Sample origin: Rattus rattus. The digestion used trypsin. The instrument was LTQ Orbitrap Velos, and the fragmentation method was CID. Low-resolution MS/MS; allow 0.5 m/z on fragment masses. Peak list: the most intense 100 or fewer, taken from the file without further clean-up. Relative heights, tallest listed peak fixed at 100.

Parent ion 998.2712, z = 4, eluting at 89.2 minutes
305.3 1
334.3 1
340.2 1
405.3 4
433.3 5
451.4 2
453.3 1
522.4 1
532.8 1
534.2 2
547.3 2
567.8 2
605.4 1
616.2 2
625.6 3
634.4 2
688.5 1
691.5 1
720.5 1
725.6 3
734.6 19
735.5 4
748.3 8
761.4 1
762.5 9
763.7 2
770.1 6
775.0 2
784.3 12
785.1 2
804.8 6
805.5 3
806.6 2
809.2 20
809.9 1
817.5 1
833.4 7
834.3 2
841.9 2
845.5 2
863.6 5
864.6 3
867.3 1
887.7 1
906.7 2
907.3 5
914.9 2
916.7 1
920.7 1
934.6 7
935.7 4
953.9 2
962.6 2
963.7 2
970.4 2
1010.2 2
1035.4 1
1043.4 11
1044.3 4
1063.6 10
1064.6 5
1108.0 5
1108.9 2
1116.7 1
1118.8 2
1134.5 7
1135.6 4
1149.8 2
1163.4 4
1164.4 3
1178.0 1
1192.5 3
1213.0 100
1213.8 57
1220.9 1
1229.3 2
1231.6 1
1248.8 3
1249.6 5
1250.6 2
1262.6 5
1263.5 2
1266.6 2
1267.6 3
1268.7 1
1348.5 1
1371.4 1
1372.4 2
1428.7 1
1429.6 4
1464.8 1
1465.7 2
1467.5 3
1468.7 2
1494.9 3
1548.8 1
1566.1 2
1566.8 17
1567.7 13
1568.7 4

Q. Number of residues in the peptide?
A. The peptide has 30 residues.

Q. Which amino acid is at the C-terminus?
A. K, lysine.

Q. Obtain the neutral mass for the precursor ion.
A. Result 3989.056 Da; calc: (m/z − 1.00728) × 4.

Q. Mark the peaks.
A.
a1 405.3
b1 433.3
b2 547.3
b11++ or a5 734.6
b5 762.5
b12++ 784.3
y18+++ 809.2
b6 863.6
b6 isotope 864.6
b7 934.6
b7 isotope 935.7
y15++ or y24+++ 1043.4
b8 1063.6
b8 isotope 1064.6
b9 1134.5
b9 isotope 1135.6
y18++ 1213.0
b20++ 1248.8
b10 1249.6
b10 isotope 1250.6
y10 1494.9
b12 1566.8
b12 isotope 1567.7

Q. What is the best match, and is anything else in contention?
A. (itraq8)-QNSGATAEADW(diox)VPLELC(cam)FGIPLFSSELNRK(itraq8)
Match confidence: probable
Runners-up: none found

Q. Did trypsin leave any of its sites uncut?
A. Yes, 1; the enzyme did not cut after R29.

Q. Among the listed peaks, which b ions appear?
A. b1, b2, b5, b6, b7, b8, b9, b10, b12 and b20.

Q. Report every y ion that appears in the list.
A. y10 and y18.